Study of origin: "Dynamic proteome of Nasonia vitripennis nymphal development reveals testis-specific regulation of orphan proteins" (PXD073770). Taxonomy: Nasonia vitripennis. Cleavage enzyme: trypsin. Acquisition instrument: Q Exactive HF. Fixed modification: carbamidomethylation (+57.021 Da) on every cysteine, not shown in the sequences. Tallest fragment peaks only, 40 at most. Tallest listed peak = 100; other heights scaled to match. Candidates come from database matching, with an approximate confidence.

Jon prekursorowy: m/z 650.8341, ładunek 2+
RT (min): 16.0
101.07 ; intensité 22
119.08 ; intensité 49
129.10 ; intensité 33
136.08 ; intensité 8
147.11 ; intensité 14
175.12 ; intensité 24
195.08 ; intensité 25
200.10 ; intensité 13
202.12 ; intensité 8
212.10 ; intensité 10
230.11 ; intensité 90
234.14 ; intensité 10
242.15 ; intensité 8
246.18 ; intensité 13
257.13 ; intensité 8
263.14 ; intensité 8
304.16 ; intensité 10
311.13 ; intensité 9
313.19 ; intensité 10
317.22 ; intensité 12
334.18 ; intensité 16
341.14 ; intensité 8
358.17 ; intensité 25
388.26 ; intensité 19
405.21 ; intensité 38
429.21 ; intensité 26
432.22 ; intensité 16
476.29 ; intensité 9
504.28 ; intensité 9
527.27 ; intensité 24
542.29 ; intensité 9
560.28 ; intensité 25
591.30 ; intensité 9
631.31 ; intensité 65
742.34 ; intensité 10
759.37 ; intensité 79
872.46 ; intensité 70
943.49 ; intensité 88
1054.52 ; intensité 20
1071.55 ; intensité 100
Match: TQQALQAQQER, 99%
Elemental formula: C52H89N19O20; Precursor error: +0.4 ppm; Intensity explained: 73%; Bonds covered: 9 of 10; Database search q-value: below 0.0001; Organism: Nasonia vitripennis; Measured neutral mass: 1299.654 Da; Order not shown by the fragments: T1-Q2
Peak identities:
101.07: imm Q
175.12: y1
200.10: int(QA)
202.12: a2
212.10: b2-H2O
230.11: b2
242.15: int(LQ)
257.13: int(QQ)
304.16: y2
313.19: int(QAL)
341.14: b3-NH3
358.17: b3
429.21: b4
432.22: y3
527.27: y9-H2O++
560.28: y4
591.30: y10-H2O++
631.31: y5
742.34: y6-NH3
759.37: y6
872.46: y7
943.49: y8
1054.52: y9-NH3
1071.55: y9